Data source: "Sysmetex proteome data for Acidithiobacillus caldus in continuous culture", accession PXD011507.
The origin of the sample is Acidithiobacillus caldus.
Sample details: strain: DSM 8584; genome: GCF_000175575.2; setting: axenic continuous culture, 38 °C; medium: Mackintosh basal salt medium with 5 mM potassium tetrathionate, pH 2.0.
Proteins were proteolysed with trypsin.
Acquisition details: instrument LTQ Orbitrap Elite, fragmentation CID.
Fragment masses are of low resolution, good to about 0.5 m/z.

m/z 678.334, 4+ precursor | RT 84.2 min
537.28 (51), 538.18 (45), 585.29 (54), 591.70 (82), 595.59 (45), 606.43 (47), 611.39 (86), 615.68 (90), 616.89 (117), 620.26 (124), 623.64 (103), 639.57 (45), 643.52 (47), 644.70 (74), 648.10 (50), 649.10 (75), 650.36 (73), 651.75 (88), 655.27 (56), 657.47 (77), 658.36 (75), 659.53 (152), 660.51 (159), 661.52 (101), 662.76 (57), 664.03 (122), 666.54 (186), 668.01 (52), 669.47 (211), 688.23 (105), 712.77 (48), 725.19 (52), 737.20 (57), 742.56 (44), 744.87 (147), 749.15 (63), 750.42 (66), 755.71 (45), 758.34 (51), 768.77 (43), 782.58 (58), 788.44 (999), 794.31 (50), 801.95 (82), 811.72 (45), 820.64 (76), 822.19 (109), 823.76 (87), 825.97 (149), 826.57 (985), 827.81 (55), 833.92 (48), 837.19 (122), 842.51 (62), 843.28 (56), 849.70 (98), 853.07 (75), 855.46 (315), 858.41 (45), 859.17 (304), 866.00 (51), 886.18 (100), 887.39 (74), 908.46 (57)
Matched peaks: {"837.19": "y15++", "788.44": "y22+++", "826.57": "y23+++", "688.23": "b6 or y12++", "855.46": "y7-H2O or y24+++"}
Assignment: FSNPELAHAAANIEGDEAMHFAVLR
Match confidence: 90%
Molecular formula: C119H180N34O37S
Explained intensity: 34%
Backbone bonds with an ion: 3 of 24
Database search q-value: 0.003
From protein: Ferritin (BAE27_14090, A0A1E7YYQ1)
Species: Acidithiobacillus caldus
Precursor neutral mass: 2709.307 Da